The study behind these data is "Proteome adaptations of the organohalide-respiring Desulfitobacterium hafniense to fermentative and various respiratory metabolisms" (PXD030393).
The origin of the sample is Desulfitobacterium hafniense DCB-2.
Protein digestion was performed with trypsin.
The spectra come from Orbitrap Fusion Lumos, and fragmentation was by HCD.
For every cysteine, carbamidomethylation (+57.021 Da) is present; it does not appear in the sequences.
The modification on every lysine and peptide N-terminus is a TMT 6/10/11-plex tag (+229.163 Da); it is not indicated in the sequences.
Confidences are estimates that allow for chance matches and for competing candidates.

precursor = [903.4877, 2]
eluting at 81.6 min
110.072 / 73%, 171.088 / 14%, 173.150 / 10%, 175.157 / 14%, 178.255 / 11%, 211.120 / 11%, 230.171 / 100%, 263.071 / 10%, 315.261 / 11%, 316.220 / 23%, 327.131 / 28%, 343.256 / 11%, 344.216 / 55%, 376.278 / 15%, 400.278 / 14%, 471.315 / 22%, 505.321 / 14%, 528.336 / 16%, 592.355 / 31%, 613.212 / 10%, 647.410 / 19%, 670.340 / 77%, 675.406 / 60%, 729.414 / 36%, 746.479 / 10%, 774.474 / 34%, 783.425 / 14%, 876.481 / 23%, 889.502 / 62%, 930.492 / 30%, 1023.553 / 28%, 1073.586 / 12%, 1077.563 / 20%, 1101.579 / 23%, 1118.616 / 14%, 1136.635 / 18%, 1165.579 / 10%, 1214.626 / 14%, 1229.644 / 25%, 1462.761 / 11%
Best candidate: NPNDIFFHSEK
How sure: 99%
Runners-up: none close
Modified residues: only the fixed ones; Molecular formula: C77[13C]8H126N18[15N]2O23; From protein: Abortive phage infection protein C-terminal domain-containing protein (Dhaf_2826, B8FXD1); Protein positions: 612-622; Neutral mass: 1804.961 Da
Assigned peaks: {"110.072": "H immonium", "230.171": "whole tag", "316.220": "a1", "327.131": "internal PND", "344.216": "b1", "376.278": "y1", "505.321": "y2", "592.355": "y3", "670.340": "b4", "729.414": "y4", "783.425": "b5", "876.481": "y5", "930.492": "b6", "1023.553": "y6", "1077.563": "b7", "1136.635": "y7", "1214.626": "b8", "1462.761": "y10"}